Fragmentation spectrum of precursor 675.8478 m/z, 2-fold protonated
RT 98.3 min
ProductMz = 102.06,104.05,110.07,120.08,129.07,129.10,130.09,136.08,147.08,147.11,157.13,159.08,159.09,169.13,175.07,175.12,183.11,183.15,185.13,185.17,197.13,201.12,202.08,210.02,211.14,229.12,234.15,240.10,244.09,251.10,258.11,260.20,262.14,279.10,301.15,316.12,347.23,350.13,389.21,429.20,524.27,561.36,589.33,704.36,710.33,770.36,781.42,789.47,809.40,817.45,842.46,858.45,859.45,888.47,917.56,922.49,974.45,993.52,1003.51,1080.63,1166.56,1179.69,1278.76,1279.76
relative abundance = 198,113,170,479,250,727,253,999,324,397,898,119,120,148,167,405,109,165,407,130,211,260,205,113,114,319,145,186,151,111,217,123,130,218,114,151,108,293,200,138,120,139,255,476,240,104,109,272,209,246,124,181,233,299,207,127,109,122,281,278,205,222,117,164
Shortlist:
#1 IDEALVADYVDK (confidence 0.90)
Elemental formula: C60H95N13O22; Mass error: +7.1 ppm; Matched intensity: 31%
Peak labels:
- 102.06: Imm-E
- 129.10: y1-H2O
- 130.09: y1-NH3
- 136.08: Imm-Y
- 147.11: y1
- 201.12: a2
- 229.12: b2
- 262.14: y2
- 316.12: int(DEA)
- 350.13: int(ADY)
- 429.20: b4
- 524.27: y4
- 710.33: y6
- 809.40: y7
- 922.49: y8
- 993.52: y9

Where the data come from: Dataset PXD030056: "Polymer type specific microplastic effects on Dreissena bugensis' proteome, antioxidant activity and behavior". The biological source of the sample is Dreissena rostriformis bugensis. Sample details: material: digestive gland. The proteins had been digested by trypsin. The mass spectrometer used for acquisition was Q Exactive HF-X.